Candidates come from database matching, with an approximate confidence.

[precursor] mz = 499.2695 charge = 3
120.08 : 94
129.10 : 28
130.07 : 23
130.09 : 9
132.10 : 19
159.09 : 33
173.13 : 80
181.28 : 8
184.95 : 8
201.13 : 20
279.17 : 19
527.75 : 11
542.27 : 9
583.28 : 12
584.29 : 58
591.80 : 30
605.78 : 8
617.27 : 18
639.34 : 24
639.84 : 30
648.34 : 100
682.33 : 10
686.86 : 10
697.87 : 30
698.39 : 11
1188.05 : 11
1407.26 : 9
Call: TVIVMELINNIAK with a calcium ion in place of two protons (+37.947 Da); the site is not settled - tentative
Measured neutral mass: 1494.787 Da
Annotation: y9++ at 542.27, y10++ at 591.80, y11++ at 648.34, y12++ at 697.87, b2+ at 201.13, y1-H2O+ at 129.10, y1-NH3+ at 130.09, y10-NH3++ at 583.28, y11-H2O++ at 639.34, y11-NH3++ at 639.84, a2+ at 173.13

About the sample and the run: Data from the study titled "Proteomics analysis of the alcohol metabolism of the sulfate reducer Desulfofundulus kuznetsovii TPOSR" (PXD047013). In terms of species, the sample is from Desulfofundulus sp. TPOSR. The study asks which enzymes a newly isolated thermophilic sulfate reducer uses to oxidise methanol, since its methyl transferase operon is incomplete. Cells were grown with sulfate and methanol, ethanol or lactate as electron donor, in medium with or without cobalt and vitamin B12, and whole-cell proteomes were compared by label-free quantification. Recorded for this sample: strain: TPOSR (DSM 110707); genome: GCF_011393055.1; material: cells; treatment: lactate (20 mM) as electron donor; time: mid-exponential phase. Proteins were proteolysed with trypsin. Spectra were acquired by HCD fragmentation; the instrument was Orbitrap Exploris 480.